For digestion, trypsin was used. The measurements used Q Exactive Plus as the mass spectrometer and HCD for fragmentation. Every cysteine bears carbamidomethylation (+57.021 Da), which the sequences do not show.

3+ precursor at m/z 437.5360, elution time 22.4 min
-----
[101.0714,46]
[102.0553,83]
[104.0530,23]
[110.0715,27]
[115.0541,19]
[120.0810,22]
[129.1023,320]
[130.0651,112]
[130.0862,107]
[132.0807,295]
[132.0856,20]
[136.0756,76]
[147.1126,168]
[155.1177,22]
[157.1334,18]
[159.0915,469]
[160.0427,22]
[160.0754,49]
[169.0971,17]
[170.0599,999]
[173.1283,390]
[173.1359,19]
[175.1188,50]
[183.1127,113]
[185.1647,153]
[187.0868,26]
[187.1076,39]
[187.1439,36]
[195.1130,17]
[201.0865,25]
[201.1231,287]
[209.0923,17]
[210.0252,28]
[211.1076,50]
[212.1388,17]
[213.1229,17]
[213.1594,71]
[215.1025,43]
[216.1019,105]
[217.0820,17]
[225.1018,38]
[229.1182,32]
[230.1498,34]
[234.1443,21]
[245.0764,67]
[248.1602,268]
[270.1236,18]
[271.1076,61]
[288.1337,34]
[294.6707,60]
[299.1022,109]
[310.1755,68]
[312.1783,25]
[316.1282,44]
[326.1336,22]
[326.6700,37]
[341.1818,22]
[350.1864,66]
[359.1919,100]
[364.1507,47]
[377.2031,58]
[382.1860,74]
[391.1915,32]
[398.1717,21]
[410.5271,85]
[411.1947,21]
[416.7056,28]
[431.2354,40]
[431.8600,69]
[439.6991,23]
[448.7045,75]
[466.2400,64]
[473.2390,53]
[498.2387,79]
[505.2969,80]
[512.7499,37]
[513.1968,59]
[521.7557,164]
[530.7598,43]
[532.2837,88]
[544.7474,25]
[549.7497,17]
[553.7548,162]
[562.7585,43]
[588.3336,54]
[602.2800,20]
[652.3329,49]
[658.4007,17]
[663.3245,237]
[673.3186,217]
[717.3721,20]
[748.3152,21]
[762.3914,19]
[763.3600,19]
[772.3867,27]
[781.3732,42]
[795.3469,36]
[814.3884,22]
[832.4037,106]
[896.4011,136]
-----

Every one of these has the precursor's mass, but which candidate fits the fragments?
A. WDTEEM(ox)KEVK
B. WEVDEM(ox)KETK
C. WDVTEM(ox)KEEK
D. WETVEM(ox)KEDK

Choice B, WEVDEM(ox)KETK. b and y ions with a match: 2 for A, 13 for B, 2 for C and 5 for D.

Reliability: 99%
Assigned peaks: E immonium 102.0553; M immonium 104.0530; y1-H2O 129.1023; y1-NH3 130.0862; y1 147.1126; W immonium 159.0915; y2-H2O 230.1498; y2 248.1602; a2 288.1337; y5-CH4SO^2 294.6707; b2 316.1282; y5^2 326.6700; y3-H2O 359.1919; y3 377.2031; y6-H2O^2 382.1860; y6^2 391.1915; y7-CH4SO^2 416.7056; prec-NH3^3 431.8600; y7-H2O^2 439.6991; y7^2 448.7045; y8-CH4SO^2 466.2400; y8^2 498.2387; y4 505.2969; y9-CH4SO^2 530.7598; y9-H2O^2 553.7548; y9^2 562.7585; y5-CH4SO 588.3336; y5 652.3329; y6-CH4SO 717.3721; y6-H2O 763.3600; y6 781.3732; y7-CH4SO 832.4037; y7 896.4011
Likely also present: LVMTAANR/2 at m/z 438.24, with y1 175.1188; b2 213.1594; y4 431.2354; y5 532.2837; y6 663.3245; y7 762.3914